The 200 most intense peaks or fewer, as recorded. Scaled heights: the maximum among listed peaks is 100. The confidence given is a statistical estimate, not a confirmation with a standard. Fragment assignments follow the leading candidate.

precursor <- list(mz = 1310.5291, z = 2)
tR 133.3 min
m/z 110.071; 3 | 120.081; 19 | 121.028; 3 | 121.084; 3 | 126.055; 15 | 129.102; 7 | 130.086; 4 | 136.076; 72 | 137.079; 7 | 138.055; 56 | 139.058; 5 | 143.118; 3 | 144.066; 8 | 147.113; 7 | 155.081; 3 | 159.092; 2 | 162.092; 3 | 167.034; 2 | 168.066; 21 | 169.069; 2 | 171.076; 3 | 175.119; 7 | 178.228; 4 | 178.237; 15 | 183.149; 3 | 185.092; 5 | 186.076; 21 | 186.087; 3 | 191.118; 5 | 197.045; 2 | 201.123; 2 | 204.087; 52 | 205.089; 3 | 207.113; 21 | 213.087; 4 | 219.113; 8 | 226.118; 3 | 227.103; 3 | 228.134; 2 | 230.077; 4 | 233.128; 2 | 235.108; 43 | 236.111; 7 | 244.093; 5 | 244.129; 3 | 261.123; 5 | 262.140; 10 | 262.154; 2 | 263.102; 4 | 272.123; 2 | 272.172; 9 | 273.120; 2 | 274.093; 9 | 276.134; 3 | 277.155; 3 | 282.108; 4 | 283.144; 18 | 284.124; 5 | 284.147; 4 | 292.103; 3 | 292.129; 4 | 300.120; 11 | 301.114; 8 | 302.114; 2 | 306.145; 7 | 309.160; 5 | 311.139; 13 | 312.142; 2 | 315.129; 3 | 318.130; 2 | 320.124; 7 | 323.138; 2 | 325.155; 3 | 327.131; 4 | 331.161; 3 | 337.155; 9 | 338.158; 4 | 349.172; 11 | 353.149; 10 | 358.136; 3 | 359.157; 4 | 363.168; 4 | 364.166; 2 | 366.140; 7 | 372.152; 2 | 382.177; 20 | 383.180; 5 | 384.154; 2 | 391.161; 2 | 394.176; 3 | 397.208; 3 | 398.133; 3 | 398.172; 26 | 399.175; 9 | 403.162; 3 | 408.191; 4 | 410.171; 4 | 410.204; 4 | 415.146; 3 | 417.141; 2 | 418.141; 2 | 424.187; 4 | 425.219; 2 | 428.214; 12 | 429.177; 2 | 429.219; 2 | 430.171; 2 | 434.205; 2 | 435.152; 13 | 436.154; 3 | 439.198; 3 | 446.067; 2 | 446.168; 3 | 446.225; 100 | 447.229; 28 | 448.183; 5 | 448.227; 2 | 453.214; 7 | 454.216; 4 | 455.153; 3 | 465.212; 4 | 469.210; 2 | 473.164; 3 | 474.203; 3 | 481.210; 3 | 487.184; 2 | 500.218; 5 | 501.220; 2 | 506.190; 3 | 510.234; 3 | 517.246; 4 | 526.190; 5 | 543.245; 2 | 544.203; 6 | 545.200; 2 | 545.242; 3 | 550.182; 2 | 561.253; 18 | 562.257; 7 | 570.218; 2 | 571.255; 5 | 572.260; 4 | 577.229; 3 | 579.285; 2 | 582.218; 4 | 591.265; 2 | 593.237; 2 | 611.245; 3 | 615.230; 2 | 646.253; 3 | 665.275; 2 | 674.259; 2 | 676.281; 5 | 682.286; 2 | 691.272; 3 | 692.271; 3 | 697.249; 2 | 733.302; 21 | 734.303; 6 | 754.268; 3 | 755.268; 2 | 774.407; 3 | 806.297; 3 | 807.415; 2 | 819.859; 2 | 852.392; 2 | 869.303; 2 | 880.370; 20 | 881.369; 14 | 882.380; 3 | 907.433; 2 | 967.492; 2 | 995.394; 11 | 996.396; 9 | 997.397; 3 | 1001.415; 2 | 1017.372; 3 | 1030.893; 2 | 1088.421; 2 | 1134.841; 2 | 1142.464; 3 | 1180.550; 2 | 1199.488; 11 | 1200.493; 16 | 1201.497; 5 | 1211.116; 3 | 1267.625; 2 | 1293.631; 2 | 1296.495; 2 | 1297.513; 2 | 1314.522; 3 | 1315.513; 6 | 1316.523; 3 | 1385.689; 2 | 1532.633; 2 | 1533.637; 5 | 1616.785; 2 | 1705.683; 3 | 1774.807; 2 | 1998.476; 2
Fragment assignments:
- 147.11: y1 +K
- 262.14: y2 +D
- 349.17: y3 +S
- 446.23: y4 +P
- 561.25: y5 +D
- 676.28: y6 +D
- 733.30: y7 +G
- 880.37: y8 +F
- 995.39: y9 +D
- 1142.46: y10 +F
- 1199.49: y11 +G
- 1314.52: y12 +D
- 1532.63: y14 +AF
- 235.11: b2 +YA
- 398.17: b3 +Y
- 545.24: b4 +F
- 129.10: y1-H2O
- 130.09: y1-NH3
- 244.13: y2-H2O
- 331.16: y3-H2O
- 428.21: y4-H2O
- 543.25: y5-H2O
- 1296.50: y12-H2O
- 207.11: a2
- 517.25: a4
- 185.09: int(PS)
- 186.09: int(AGG)
- 191.12: int(FA-CO)
- 213.09: int(DP)
- 219.11: int(FA)
- 230.08: int(GGD)
- 244.09: int(GDA)
- 263.10: int(FD)
- 276.13: int(FAG)
- 282.11: int(DPS-H2O)
- 283.14: int(YF-CO)
- 300.12: int(DPS)
- 301.11: int(AGGD)
- 311.14: int(YF)
- 315.13: int(AGDA)
- 320.12: int(FDG)
- 382.18: int(AYF)
- 391.16: int(GDAF)
- 410.17: int(FDF)
- 415.15: int(DDPS)
- 435.15: int(DGFD)
- 439.20: int(YFAG)
- 453.21: int(AYFA)
- 120.08: Imm-F
- 136.08: Imm-Y
- 121.08: Imm-F 13C
- 137.08: Imm-Y 13C
- 236.11: b2 13C
- 284.15: int(YF-CO) 13C
- 302.11: int(AGGD) 13C
- 312.14: int(YF) 13C
- 383.18: int(AYF) 13C
- 399.18: b3 13C
- 429.22: y4-H2O 13C
- 436.15: int(DGFD) 13C
- 447.23: y4 13C
- 454.22: int(AYFA) 13C
- 562.26: y5 13C
- 734.30: y7 13C
- 881.37: y8 13C
- 882.38: y8 13C2
- 996.40: y9 13C
- 997.40: y9 13C2
- 1200.49: y11 13C
- 1201.50: y11 13C2
Peptide: YAYFAGGDAGDAFDGFDFGDDPSDK (confidence 0.99)
Formula: C118H150N26O43
Calculated mass: 2619.0350 Da
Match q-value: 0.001
Organism: Homo sapiens
Observed mass: 2619.044 Da
Termini: one end was not made by the enzyme
Order not fixed by the main ion series: Y1-A2, A5-D11, A12-F13

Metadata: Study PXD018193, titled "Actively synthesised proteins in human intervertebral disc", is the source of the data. Species of origin: Homo sapiens. Sample details: material: nucleus pulposus; treatment: ex vivo explant culture with heavy arginine and lysine in hypoxia (1% oxygen); time: 7 days; medium: arginine- and lysine-free alpha-MEM with 10% dialysed FBS, Arg6 and Lys4. Digestion of the proteins employed trypsin. MS2 spectra: HCD, acquired on Orbitrap Fusion Lumos.